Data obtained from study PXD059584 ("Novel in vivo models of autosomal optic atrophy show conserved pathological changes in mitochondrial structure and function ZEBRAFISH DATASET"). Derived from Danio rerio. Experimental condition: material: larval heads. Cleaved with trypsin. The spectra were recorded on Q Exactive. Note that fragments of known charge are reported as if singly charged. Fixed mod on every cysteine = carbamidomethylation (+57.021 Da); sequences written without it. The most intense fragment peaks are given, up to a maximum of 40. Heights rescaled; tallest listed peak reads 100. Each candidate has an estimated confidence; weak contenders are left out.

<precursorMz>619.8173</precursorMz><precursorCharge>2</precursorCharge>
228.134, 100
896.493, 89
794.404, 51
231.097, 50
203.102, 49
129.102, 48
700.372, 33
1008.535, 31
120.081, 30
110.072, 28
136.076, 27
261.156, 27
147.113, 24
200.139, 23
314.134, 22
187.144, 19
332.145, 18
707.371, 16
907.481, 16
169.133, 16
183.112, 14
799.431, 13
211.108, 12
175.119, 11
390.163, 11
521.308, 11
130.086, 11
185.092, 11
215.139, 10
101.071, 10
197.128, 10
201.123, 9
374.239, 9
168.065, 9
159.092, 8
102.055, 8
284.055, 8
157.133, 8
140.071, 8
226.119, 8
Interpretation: TETLSGEFINK (99%)
Mass error: +0.8 ppm | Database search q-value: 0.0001 | Observed mass: 1237.620 Da
Assignments: {"y7": 794.404, "b2": 231.097, "a2": 203.102, "y1-18": 129.102, "y9": 1008.535, "imm F": 120.081, "y2": 261.156, "y1": 147.113, "b3-18": 314.134, "b3": 332.145, "y6": 707.371, "y8": 907.481, "y4": 521.308, "y1-17": 130.086, "y3": 374.239, "imm E": 102.055}